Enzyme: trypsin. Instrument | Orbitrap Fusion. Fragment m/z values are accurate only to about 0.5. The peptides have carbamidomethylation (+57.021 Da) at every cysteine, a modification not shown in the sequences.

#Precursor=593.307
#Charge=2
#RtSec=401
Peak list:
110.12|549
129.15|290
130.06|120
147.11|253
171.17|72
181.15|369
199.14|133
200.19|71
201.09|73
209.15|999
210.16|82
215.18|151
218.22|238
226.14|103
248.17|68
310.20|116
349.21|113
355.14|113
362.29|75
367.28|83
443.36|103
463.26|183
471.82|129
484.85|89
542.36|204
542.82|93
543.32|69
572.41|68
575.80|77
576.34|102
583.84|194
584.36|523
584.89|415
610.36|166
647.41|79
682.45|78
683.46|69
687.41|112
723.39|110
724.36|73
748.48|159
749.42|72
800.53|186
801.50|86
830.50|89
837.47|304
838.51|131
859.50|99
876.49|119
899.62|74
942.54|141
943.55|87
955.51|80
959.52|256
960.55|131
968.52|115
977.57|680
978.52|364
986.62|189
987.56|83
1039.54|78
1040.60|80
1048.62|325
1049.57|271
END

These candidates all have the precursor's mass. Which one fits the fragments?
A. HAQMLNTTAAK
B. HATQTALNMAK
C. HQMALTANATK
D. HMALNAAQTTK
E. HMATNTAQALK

B fits best. Looking at matched b and y ions, we get 8 for A, 19 for B, 5 for C, 9 for D and 4 for E.

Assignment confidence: near certain, 99%
Ions assigned:
129.15	y1-H2O
147.11	y1
181.15	a2
201.09	y2-NH3
209.15	b2
218.22	y2
310.20	b3
349.21	y3
362.29	b7^2
463.26	y4
484.85	b9^2
576.34	y5
584.36	parent-H2O^2
610.36	b6
647.41	y6
723.39	b7
748.48	y7
749.42	y7 M+1
837.47	b8
838.51	b8 M+1
859.50	y8-NH3
876.49	y8
959.52	y9-H2O
968.52	b9
977.57	y9
978.52	y9 M+1
1039.54	b10
1048.62	y10
1049.57	y10 M+1